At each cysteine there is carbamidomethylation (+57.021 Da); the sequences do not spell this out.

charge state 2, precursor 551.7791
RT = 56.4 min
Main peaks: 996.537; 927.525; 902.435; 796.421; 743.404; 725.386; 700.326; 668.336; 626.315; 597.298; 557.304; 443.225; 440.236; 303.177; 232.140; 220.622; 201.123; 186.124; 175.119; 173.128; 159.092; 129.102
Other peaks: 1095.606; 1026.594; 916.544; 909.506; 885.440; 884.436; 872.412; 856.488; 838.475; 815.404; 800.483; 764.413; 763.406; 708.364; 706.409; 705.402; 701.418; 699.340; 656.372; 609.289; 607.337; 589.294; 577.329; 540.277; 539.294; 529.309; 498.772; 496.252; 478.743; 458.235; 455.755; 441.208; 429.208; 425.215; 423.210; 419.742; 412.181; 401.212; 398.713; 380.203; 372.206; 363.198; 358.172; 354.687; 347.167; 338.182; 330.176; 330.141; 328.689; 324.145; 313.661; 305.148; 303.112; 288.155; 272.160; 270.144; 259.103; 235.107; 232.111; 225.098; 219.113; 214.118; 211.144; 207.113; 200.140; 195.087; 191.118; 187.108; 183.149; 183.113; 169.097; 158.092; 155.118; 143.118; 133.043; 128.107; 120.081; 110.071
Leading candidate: SISFATASYR, probability 99%
Modifications: none
Elemental formula: C49H75N13O16
Precursor error: -1.7 ppm
Bond coverage: 8 of 9
Species: Phaffia rhodozyma
Observed mass: 1101.544 Da
Order not shown by the fragments: S1-I2
Fragment annotation:
  175.12 y1
  338.18 y2
  425.22 y3
  496.25 y4
  597.30 y5
  668.34 y6
  815.40 y7
  902.44 y8
  201.12 b2
  288.16 b3
  158.09 y1-17
  183.11 b2-18
  270.14 b3-18
  589.29 b6-18
  173.13 a2
  120.08 imm. F
Probably mixed in: KAGSNVVSLAVWHGAR (3+, m/z 551.31): b2 200.14, y3 303.18, y4 440.24, b5 458.24, b6 557.30, y5 626.32, b7 656.37, y6 725.39, b8 743.40, y7 796.42, b9 856.49, y8 909.51, b10 927.53, y9 996.54, b11 1026.59, y10 1095.61

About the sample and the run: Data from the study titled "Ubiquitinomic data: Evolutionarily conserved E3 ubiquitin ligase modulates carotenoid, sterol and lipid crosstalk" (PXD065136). Sample from Phaffia rhodozyma. Recorded for this sample: strain: CBS 6938; material: cells; time: 12 h culture; extract: K-ε-GG ubiquitin remnant peptide enrichment. Peptides were produced with trypsin as the protease. Instrument = Q Exactive HF-X; fragmentation = HCD.